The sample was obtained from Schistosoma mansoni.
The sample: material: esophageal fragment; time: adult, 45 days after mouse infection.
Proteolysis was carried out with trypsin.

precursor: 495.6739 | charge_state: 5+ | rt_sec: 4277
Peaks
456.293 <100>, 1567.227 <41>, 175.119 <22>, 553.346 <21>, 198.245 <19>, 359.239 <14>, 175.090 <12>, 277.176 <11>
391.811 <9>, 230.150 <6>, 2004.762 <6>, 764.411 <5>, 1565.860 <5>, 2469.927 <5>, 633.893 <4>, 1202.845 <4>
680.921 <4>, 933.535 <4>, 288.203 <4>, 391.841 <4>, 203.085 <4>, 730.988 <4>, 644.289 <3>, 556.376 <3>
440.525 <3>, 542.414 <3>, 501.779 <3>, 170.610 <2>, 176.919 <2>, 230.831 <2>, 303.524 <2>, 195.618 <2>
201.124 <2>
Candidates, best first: {"AMTKFNHFLGKFDLTGIPPALR": "90%"}
Theoretical neutral mass: 2473.3304 Da
Matched intensity: 58%
Protein match: Putative heat shock protein 70 (Hsp70) (G4V910)
Residues: 466-487
Species: Schistosoma mansoni
Order not fixed by the main ion series: A1-M2, T3-I17
Explained peaks:
y1 +R	175.119
y2 +L	288.203
y3 +A	359.239
y4 +P	456.293
y5 +P	553.346
y5²⁺	277.176
b2 +AM	203.085
a2	175.090
int(TK)	230.150